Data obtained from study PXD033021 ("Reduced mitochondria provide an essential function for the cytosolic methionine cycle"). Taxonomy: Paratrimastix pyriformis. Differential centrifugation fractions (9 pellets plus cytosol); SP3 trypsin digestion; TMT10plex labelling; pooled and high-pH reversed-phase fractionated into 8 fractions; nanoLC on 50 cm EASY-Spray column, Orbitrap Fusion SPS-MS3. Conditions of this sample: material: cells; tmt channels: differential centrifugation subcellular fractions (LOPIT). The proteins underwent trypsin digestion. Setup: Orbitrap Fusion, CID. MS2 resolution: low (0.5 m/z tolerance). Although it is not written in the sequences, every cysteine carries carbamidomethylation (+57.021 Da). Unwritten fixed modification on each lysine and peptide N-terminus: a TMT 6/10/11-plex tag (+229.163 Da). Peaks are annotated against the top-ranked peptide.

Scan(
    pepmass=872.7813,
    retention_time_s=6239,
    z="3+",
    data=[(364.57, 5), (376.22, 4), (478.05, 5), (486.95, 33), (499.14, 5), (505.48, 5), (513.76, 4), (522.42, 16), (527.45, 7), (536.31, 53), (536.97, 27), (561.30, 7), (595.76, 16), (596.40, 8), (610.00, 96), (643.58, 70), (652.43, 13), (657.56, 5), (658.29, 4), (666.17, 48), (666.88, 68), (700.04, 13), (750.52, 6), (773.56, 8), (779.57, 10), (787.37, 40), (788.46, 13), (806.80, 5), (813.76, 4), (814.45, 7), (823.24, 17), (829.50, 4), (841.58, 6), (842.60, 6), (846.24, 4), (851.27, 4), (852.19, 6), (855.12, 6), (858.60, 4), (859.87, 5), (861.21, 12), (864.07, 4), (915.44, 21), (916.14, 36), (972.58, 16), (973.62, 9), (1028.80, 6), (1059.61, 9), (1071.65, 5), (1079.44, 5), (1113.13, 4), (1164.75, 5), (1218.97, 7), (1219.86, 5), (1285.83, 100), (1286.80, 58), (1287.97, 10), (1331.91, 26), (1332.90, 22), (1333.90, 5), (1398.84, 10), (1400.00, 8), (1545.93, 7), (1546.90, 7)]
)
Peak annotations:
* 486.95 = b6^2 or y9^2
* 536.31 = b7^2
* 561.30 = y5
* 610.00 = b8^2
* 643.58 = y12^2
* 700.04 = y13^2
* 773.56 = y14^2
* 779.57 = b11^2
* 787.37 = y7
* 788.46 = y7 iso1
* 823.24 = y15^2 or b12^2
* 841.58 = b5-17
* 842.60 = b13-18^2
* 858.60 = b5
* 915.44 = y8 or b14^2
* 972.58 = y9 or b6
* 1028.80 = b16^2
* 1059.61 = y10
* 1071.65 = b7
* 1079.44 = b17^2
* 1285.83 = y12
* 1286.80 = y12 iso1
* 1331.91 = b9
* 1332.90 = b9 iso1
* 1398.84 = y13
* 1400.00 = y13 iso1
* 1545.93 = y14
* 1546.90 = y14 iso1
Peptide call: YNHTLNVFLPESGQPETGIDR
ID confidence: secure
Mods: only the fixed ones
Chemical formula: C113[13C]4H179N30[15N]O37
Monoisotopic mass: 2615.3183 Da
Explained intensity: 64%
Bond coverage: 8 of 20
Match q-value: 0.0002
Source protein: Centrosomal protein 43 (PAPYR_9008, A0ABQ8UCY6)
Residues: 67-87
Organism: Paratrimastix pyriformis